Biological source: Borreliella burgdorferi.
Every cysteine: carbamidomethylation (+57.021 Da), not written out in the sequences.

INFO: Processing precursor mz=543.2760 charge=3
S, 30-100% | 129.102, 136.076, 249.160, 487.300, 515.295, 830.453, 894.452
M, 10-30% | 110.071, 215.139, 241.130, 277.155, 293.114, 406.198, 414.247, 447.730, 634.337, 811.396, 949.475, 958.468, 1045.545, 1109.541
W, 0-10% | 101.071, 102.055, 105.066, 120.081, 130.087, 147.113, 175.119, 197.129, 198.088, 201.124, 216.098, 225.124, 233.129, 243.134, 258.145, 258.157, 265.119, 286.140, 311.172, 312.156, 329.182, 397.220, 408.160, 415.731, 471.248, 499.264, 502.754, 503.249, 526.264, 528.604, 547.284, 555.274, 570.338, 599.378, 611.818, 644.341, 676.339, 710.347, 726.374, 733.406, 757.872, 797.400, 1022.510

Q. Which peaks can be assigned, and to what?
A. 101.071 = immonium Q, 102.055 = immonium E, 136.076 = immonium Y, 175.119 = y1, 198.088 = int SQ-H2O, 201.124 = int LS, 215.139 = int EL-CO, 216.098 = int SQ, 225.124 = int EL-H2O, 243.134 = int EL, 249.160 = a2, 265.119 = int YE-CO, 277.155 = b2, 293.114 = int YE, 311.172 = int LSQ-H2O, 329.182 = int LSQ, 406.198 = b3, 408.160 = int PYM(ox), 415.731 = y7-CH4SO 2+, 447.730 = y7 2+, 487.300 = y4, 502.754 = y8-H2O 2+, 503.249 = y8-NH3 2+, 555.274 = y9 2+, 570.338 = y5-CH4SO, 611.818 = y10 2+, 634.337 = y5, 644.341 = y11-CH4SO 2+, 676.339 = y11 2+, 733.406 = y6-CH4SO, 757.872 = y12 2+, 797.400 = y6, 830.453 = y7-CH4SO, 894.452 = y7, 1022.510 = y8, 1045.545 = y9-CH4SO, 1109.541 = y9

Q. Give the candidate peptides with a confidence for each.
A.
* IYELSQPYM(ox)PSKR 0.99

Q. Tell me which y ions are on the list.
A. y1, y4, y5, y6, y7, y8, y9, y10, y11 and y12.

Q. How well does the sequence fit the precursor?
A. Error in ppm: -0.9 (calculated m/z 543.2765).

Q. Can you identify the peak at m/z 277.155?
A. The ion at m/z 277.155 is b2, corresponding to the first 2 residues (IY), charge 1+.